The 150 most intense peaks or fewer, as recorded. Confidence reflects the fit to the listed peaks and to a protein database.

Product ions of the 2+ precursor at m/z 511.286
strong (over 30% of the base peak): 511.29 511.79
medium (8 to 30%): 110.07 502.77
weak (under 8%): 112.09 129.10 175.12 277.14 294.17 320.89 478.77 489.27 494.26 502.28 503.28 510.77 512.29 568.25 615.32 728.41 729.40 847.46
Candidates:
1. HRLPTAGNR, highly likely
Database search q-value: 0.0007
Source protein: Aminoglycoside phospho-transferase (FRAAL5493, Q0REI4)
Location: 207-215
Taxon: Frankia alni
Precursor neutral mass: 1020.557 Da
Residues the ladder does not order: H1-R2, P4-N8
Identified fragments:
175.12 → y1
615.32 → y6
728.41 → y7
294.17 → b2
847.46 → b8
277.14 → b2-NH3
502.28 → precursor-H2O 2+
502.77 → precursor-NH3 2+
511.29 → precursor 2+
110.07 → immonium H
112.09 → immonium R-NH3
503.28 → precursor-NH3 2+ iso1
511.79 → precursor 2+ iso1
512.29 → precursor 2+ iso2

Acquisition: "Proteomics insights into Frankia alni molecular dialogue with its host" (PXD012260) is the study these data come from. The analysed material came from Frankia alni ACN14a. Recorded for this sample: strain: ACN14a. Proteins were proteolysed with trypsin. Measured on Q Exactive.